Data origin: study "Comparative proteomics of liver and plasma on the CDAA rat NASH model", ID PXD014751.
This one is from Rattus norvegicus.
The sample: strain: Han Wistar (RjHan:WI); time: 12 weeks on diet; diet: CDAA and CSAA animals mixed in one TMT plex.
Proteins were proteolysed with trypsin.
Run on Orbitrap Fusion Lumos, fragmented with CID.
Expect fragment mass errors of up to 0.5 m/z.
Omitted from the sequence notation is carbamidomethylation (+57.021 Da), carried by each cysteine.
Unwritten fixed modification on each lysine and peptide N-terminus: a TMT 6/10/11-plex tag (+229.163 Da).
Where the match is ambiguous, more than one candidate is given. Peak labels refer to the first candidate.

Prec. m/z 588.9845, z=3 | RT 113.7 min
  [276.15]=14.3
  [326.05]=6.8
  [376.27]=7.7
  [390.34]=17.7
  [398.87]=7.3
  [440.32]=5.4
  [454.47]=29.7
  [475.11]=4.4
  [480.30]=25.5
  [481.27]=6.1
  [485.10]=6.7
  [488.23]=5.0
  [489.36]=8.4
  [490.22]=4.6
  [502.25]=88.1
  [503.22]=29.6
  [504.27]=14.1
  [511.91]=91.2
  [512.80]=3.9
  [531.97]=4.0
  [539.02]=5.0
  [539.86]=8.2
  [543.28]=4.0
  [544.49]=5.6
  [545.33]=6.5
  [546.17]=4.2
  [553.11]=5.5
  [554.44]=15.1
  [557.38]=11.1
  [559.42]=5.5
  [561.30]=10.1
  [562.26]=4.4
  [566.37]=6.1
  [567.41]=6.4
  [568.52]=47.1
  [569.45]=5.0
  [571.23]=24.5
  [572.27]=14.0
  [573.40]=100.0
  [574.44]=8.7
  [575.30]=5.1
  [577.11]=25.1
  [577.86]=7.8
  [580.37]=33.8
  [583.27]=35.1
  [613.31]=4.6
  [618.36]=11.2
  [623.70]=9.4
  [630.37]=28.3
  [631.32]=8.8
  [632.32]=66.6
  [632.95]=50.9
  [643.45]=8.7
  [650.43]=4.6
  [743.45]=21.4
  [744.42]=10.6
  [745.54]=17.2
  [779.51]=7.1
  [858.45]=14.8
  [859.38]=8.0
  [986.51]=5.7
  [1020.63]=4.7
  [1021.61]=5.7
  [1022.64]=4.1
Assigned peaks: {"y2 +TR": 276.15, "y4 +PE": 502.25, "y5 +Q": 630.37, "y6 +L": 743.45, "y7 +D": 858.45, "y8 +Q": 986.51, "y11++ +LGE": 643.45, "b2 +LH": 480.30, "b4 +LG": 650.43, "b5 +E": 779.51, "b5++": 390.34, "b6++ +Q": 454.47, "b7++ +D": 511.91, "b8++ +L": 568.52, "b9++ +Q": 632.32, "b11++ +PE": 745.54, "y5-NH3": 613.31, "parent-H2O+++": 583.27, "b2 13C": 481.27, "y4 13C": 503.22, "y5 13C": 631.32, "y6 13C": 744.42, "y7 13C": 859.38}
Leading candidate: LHLGEQDLQPETR 99%
Molecular formula: C73[13C]4H126N21[15N]O25; Calculated mass: 1763.9369 Da; Error: -3.0 ppm; Intensity explained: 55%; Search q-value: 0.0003; Precursor neutral mass: 1763.932 Da; Cleavage: one end was not made by the enzyme